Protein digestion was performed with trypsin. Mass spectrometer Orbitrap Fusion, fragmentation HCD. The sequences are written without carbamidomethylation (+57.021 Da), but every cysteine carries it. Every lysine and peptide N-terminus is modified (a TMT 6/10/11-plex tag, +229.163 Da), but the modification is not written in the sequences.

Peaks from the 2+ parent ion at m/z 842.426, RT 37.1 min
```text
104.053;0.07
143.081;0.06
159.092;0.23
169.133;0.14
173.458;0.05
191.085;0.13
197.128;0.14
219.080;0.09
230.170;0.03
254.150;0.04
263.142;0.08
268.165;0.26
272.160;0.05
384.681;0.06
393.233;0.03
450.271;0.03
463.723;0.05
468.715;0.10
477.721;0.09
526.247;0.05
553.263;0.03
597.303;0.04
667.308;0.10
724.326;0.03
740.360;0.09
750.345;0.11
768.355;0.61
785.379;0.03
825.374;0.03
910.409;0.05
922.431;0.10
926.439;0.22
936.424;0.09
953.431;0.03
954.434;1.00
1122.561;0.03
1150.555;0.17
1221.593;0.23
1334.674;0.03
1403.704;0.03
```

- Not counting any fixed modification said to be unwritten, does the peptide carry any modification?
  None to report.

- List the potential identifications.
  YCNTWPVAISML, very strong, 99%

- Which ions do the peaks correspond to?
  954.43 = b5 | 768.36 = b4 | 268.17 = internal-PVA | 1221.59 = b8 | 159.09 = immonium W | 926.44 = a5 | 1150.56 = b7 | 197.13 = internal-PV | 169.13 = internal-PV-CO | 191.09 = internal-SM-CO | 750.35 = b4-H2O | 667.31 = b3 | 219.08 = internal-SM | 740.36 = a4 | 936.42 = b5-H2O | 263.14 = y2 | 104.05 = immonium M | 272.16 = internal-AIS | 254.15 = internal-AIS-H2O | 1122.56 = a7 | 1334.67 = b9 | 393.23 = b1 | 553.26 = b2 | 230.17 = whole tag | 1403.70 = b10-H2O

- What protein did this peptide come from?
  Sorbitol dehydrogenase (SORD, Q00796), residues 300 to 311.

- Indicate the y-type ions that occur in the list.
  y2.